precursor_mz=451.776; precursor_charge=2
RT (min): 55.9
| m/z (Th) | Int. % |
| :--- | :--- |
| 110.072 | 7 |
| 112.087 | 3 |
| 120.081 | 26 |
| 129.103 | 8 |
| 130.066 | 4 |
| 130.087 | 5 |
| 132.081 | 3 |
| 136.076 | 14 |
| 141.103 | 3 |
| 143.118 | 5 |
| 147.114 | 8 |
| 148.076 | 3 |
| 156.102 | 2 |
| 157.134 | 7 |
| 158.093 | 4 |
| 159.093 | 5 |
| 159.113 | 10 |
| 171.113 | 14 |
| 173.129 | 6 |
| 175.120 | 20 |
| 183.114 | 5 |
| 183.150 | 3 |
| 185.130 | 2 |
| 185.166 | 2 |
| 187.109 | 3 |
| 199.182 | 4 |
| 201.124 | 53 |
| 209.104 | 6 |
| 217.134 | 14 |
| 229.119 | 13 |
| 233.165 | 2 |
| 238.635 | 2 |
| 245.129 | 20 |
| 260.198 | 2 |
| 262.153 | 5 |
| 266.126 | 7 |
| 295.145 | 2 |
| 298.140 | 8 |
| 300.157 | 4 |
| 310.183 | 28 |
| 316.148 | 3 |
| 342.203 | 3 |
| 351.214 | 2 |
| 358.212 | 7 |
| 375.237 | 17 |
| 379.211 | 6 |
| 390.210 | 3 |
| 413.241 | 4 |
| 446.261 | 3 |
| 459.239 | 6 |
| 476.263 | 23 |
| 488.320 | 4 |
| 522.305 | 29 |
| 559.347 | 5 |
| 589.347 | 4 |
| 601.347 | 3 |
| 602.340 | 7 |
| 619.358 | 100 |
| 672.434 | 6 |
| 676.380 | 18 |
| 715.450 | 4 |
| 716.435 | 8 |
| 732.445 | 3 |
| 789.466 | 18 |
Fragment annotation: 112.087 = Imm-R-NH3; 120.081 = Imm-F; 143.118 = a2; 158.093 = y1-NH3; 171.113 = b2; 173.129 = internal IS-CO; 175.120 = y1; 183.114 = internal IS-H2O; 201.124 = internal IS; 217.134 = internal PF-CO; 245.129 = internal PF; 262.153 = y2; 310.183 = y5^2; 358.212 = y3-NH3; 375.237 = y3; 522.305 = y4; 601.347 = y5-H2O; 619.358 = y5; 732.445 = y6; 789.466 = y7
Candidate sequences: {"IGIPFISR": "high, 99%"}
Mods: none | Formula: C43H71N11O10 | Matched intensity: 61% | Bonds covered: 7 of 7 | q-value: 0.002 | Precursor neutral mass: 901.537 Da

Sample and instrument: Proteolytic enzyme: trypsin. Peptides were fragmented with HCD.